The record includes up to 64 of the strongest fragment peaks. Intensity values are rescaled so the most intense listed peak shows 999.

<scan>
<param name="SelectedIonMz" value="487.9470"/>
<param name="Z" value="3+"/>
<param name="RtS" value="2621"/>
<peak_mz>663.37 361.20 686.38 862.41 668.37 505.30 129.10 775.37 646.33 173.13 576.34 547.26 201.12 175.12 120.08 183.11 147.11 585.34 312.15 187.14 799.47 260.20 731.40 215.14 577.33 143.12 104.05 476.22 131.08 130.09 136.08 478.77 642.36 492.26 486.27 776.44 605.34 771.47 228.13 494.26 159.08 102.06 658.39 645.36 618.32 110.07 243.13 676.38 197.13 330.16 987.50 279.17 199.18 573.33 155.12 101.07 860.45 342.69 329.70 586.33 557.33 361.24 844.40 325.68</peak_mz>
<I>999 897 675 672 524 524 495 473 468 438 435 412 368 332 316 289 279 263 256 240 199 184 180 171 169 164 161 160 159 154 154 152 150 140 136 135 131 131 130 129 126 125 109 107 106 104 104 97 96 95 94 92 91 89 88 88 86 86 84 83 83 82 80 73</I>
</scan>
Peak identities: y1 (147.11), y2 (260.20), y3 (361.24), y5 (505.30), y6 (576.34), y7 (663.37), b2 (215.14), b4 (486.27), b5 (585.34), b6 (686.38), b7 (799.47), y1-H2O (129.10), y1-NH3 (130.09), y7-H2O (645.36), b2-H2O (197.13), b6-H2O (668.37), a2 (187.14), a6 (658.39), a7 (771.47)
Leading candidate: TLRDVTLSAGSTLK (confidence 99%)
Modifications: none | Mass error: -0.5 ppm | Explained intensity: 39% | Backbone bonds with an ion: 10 of 13 | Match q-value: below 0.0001 | Neutral mass: 1460.819 Da
Likely interfering peptide: LSEVADWR (2+), giving y1 (175.12), b2 (201.12), b3 (330.16), y2 (361.20), y3 (476.22), y4 (547.26), y5 (646.33), y6 (775.37), y7 (862.41)

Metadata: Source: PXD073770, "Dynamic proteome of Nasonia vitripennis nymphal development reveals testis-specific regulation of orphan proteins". Source species: Nasonia vitripennis. Proteins were digested with trypsin. Instrument | Q Exactive HF.